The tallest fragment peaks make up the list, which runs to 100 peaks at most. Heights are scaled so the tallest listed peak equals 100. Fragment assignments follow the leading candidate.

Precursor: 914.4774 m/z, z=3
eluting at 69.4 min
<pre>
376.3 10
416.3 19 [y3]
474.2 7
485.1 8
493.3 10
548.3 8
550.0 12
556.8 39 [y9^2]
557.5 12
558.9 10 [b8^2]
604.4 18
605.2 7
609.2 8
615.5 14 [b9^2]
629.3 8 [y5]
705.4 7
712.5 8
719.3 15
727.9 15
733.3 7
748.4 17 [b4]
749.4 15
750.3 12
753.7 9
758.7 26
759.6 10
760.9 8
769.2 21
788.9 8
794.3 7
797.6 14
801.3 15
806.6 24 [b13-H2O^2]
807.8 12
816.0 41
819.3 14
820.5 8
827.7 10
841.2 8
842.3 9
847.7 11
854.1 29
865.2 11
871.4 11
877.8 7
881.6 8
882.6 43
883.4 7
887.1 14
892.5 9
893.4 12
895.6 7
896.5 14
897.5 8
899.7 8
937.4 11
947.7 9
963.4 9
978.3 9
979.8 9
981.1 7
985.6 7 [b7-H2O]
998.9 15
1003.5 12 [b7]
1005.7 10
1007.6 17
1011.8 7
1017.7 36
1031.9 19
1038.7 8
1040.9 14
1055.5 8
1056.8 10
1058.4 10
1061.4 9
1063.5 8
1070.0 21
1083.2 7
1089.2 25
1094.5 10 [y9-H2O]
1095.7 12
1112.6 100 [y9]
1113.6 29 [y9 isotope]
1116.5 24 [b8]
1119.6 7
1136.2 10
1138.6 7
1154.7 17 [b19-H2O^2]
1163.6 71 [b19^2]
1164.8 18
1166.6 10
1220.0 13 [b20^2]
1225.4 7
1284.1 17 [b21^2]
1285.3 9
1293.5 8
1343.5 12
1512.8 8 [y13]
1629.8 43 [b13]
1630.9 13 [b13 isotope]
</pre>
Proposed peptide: [Acetyl]-SM[Oxidation]NK[TMT6plex]GPTLLDGDLPEQENVLQR - 99%
Mods: acetylation on the N-terminus, oxidation on M2 and a TMT 6/10/11-plex tag on K4; Theoretical neutral mass: 2740.3904 Da; Precursor mass error: +7.3 ppm; Intensity explained: 34%; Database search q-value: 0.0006; From protein: Perilipin-1 (Plin1, Q8CGN5); Residues: 2-23; Species: Mus musculus; Order taken from the database: S1-K4, G5-T7, D10-L13, P14-E17, N18-V19

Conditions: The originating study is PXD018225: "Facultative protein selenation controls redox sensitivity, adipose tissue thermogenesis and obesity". Organism(s): Mus musculus. Peptides were generated by digestion with trypsin. Which instrument and fragmentation? LTQ Orbitrap Velos and CID. MS2 resolution: low (0.5 m/z tolerance).